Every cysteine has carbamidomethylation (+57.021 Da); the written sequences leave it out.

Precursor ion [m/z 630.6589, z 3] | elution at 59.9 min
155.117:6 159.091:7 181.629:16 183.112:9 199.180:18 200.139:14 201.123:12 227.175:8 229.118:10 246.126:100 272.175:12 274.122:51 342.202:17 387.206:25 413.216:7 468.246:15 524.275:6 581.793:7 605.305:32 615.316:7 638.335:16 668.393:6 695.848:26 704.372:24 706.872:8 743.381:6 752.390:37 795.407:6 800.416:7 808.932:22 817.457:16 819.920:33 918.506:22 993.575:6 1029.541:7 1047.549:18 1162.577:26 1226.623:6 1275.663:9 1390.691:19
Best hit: CLILDLDETLVHSSFK
Est. probability: 99%
Formula: C84H136N20O27S
Calculated mass: 1888.9605 Da
Measured neutral mass: 1888.955 Da
Interpreted peaks: 199.18 [int. LI-CO], 201.12 [int. LD-CO], 227.18 [int. LI], 229.12 [int. LD], 246.13 [a2], 274.12 [b2], 342.20 [int. ILD], 387.21 [b3], 468.25 [y4], 524.28 [y9 2+], 581.79 [y10 2+], 605.31 [y5], 615.32 [b5], 638.34 [y11 2+], 695.85 [y12 2+], 704.37 [y6], 743.38 [y13-H2O 2+], 752.39 [y13 2+], 808.93 [y14 2+], 817.46 [y7], 918.51 [y8], 1029.54 [y9-H2O], 1047.55 [y9], 1162.58 [y10], 1275.66 [y11], 1390.69 [y12]

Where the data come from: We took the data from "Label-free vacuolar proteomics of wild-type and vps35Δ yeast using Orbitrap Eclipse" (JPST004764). The sample was prepared from Saccharomyces cerevisiae. Vacuole isolation from stationary-phase cells; digestion with the Preomics iST kit; label-free DDA on an Orbitrap Eclipse with FAIMS (-45/-65 V); Proteome Discoverer search against UniProt yeast, 1% FDR. Conditions of this sample: strain: BY4741; material: isolated vacuoles; genotype: vps35 deletion; time: stationary phase. Digest: trypsin. Instrument: Orbitrap Eclipse (fragmentation by HCD).